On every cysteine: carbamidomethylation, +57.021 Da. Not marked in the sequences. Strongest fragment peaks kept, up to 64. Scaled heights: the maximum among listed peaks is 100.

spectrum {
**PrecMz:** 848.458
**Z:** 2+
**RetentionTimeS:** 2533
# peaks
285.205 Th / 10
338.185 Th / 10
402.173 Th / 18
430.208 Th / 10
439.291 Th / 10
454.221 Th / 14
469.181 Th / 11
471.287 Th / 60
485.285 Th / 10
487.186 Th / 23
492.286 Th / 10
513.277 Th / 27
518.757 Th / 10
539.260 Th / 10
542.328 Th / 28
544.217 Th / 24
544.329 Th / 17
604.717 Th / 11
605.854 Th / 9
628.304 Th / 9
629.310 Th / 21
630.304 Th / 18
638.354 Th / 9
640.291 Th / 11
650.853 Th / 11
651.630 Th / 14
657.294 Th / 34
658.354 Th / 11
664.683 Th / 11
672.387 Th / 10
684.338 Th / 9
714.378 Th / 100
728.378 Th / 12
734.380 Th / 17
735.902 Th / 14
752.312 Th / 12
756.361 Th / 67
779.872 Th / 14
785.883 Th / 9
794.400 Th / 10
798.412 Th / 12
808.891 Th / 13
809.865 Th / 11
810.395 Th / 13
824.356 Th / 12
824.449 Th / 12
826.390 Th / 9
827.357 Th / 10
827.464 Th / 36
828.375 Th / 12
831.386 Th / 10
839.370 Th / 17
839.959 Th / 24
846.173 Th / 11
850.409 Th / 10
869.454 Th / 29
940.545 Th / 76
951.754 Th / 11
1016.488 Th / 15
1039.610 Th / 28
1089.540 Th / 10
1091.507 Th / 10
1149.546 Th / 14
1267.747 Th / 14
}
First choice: AGDWGGIVILGDAPINK, leaning; AGDWGGLVILGDAPINK, doubtful
I/L variants: identical fragment masses.
Assigned peaks for the first candidate:
| m/z | ion |
|---|---|
| 469.181 | b5-18 |
| 471.287 | y4 |
| 487.186 | b5 |
| 542.328 | y5 |
| 544.217 | b6 |
| 657.294 | b7 |
| 714.378 | y7 |
| 756.361 | b8 |
| 827.464 | y8 |
| 839.959 | p-17^2 |
| 869.454 | b9 |
| 940.545 | y9 |
| 1039.610 | y10 |

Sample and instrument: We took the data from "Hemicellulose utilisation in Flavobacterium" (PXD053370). Derived from Flavobacterium sp. F52. Recorded for this sample: material: whole cells; medium: minimal A medium with glucose. Digestion was done with trypsin. The instrument used was Orbitrap Fusion.